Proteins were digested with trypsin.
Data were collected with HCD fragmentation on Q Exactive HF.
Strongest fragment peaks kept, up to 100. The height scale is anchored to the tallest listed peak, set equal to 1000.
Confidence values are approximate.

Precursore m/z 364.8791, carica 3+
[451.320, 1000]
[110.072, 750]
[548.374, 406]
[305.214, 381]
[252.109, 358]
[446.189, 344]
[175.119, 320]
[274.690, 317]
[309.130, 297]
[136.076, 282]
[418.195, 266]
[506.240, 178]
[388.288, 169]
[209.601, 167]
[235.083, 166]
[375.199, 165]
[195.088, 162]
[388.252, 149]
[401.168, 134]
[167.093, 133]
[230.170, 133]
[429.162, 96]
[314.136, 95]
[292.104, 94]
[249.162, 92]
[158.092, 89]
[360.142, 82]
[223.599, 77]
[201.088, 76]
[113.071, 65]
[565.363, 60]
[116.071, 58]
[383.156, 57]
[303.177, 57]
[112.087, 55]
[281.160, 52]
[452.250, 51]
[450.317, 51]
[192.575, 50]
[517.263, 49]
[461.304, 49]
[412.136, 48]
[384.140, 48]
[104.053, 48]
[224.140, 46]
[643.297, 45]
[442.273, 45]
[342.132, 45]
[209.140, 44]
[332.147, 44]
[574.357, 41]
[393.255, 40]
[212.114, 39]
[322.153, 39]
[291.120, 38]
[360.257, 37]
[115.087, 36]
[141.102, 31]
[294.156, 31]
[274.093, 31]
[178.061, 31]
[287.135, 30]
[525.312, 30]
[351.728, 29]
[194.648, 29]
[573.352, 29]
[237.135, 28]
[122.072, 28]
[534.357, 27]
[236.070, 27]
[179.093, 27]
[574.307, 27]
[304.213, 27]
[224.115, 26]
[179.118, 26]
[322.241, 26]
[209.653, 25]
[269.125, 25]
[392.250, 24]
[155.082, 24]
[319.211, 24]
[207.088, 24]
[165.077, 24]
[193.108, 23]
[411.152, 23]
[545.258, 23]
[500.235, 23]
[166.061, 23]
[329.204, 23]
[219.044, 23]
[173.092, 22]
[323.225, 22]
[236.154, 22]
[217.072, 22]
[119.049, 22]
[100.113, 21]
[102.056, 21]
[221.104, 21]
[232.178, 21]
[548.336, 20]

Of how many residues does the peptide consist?
Length: 7 residues.

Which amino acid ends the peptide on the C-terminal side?
Lysine, i.e. K.

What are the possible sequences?
NHGHVPK[TMTpro]
Certainty: very likely, 90%

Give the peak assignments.
m/z 451.320: y1
m/z 110.072: H immonium
m/z 548.374: y2
m/z 305.214: intact tag
m/z 252.109: b2
m/z 446.189: b4
m/z 274.690: y2(2+)
m/z 309.130: b3
m/z 418.195: a4
m/z 235.083: b2-NH3
m/z 195.088: int HG
m/z 167.093: int HG-CO
m/z 429.162: b4-NH3
m/z 292.104: b3-NH3
m/z 223.599: b4(2+)
m/z 517.263: a5
m/z 209.140: int HV-CO
m/z 332.147: int HGH
m/z 291.120: b3-H2O
m/z 294.156: int GHV
m/z 237.135: int HV
m/z 224.115: a2
m/z 545.258: b5

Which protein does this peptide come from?
Nitrate reductase [NADH] 2 (NIA2, P11035), residues 145 to 151; number of other genes with the same peptide: 3.

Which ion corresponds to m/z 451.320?
Ion y1 is the peak at m/z 451.320: the last residue (K), charge 1+.

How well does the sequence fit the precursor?
Against the calculated m/z of 364.8793, the error is -0.5 ppm.

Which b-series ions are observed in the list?
b2, b3, b4 and b5.